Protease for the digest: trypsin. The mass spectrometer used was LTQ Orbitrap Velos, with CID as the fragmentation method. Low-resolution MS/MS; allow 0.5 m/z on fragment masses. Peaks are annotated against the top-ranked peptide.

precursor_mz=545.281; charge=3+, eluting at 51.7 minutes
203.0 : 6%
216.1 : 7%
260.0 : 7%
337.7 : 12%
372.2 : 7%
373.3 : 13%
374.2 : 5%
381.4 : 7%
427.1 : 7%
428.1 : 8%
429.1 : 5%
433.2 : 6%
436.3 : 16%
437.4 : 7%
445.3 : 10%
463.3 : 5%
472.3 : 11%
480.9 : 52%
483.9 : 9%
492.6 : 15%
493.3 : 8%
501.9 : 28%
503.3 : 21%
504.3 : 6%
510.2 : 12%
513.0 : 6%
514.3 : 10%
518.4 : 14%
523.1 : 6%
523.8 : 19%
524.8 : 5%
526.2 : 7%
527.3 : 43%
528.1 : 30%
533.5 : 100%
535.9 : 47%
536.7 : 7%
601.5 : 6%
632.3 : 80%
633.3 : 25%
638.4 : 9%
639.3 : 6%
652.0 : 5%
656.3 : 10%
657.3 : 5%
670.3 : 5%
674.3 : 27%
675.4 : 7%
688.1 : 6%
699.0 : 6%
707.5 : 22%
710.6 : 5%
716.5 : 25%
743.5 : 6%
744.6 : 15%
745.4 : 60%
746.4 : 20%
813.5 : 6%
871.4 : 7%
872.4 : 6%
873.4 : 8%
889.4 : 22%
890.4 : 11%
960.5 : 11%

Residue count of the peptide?
14 residues.

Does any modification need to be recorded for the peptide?
No reportable modification.

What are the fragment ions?
* 203.0 = b2
* 337.7 = b6²⁺
* 372.2 = b7-H2O²⁺
* 373.3 = y6²⁺
* 381.4 = b7²⁺
* 433.2 = b4
* 436.3 = b8-H2O²⁺
* 445.3 = b8²⁺
* 480.9 = y8²⁺
* 501.9 = b9²⁺
* 503.3 = y4
* 504.3 = y4 13C
* 535.9 = y9-H2O²⁺
* 601.5 = y10²⁺
* 632.3 = y5
* 633.3 = y5 13C
* 652.0 = y11²⁺
* 656.3 = b6-H2O
* 674.3 = b6
* 675.4 = b6 13C
* 707.5 = y12-H2O²⁺
* 716.5 = y12²⁺
* 744.6 = b13²⁺
* 745.4 = y6
* 746.4 = y6 13C
* 871.4 = b8-H2O
* 873.4 = y7
* 889.4 = b8
* 890.4 = b8 13C
* 960.5 = y8

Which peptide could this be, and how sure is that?
TTETLQSQLEENLK, very high, 99%

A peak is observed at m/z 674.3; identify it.
It is b6 at m/z 674.3: the first 6 residues (TTETLQ), charge 1+.